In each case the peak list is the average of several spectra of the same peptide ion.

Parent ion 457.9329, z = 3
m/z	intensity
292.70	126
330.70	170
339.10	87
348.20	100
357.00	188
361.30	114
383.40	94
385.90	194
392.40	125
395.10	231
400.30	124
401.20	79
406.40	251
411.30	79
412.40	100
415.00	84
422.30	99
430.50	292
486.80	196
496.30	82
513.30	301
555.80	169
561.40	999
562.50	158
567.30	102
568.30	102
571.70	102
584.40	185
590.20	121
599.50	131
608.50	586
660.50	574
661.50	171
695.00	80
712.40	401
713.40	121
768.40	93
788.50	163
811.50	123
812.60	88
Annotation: 361.30 is y3 +TLK | 561.40 is y5 +IS | 660.50 is y6 +V | 330.70 is y6++ | 788.50 is y7 +Q | 395.10 is y7++ | 430.50 is y8++ +A | 486.80 is y9++ +L | 608.50 is y11++ +DQ | 400.30 is b4 | 513.30 is b5 +L | 584.40 is b6 +A | 292.70 is b6++ | 712.40 is b7 +Q | 357.00 is b7++ | 811.50 is b8 +V | 406.40 is b8++ | 496.30 is b5-NH3 | 562.50 is y5 iso1 | 661.50 is y6 iso1 | 713.40 is b7 iso1
ID: GVDQLAQVISTLK
Assignment confidence: near certain
Matched intensity: 73%
Backbone bonds with an ion: 7 of 12
Protein match: Probable thymidylate synthase (SPAC15E1.04, Q9UTI7)
Order not fixed by the main ion series: G1-V2, D3-Q4, I9-S10, T11-K13

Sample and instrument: The origin of the sample is Schizosaccharomyces pombe. The spectra were recorded with CID fragmentation. Fragment m/z values are accurate only to about 0.5.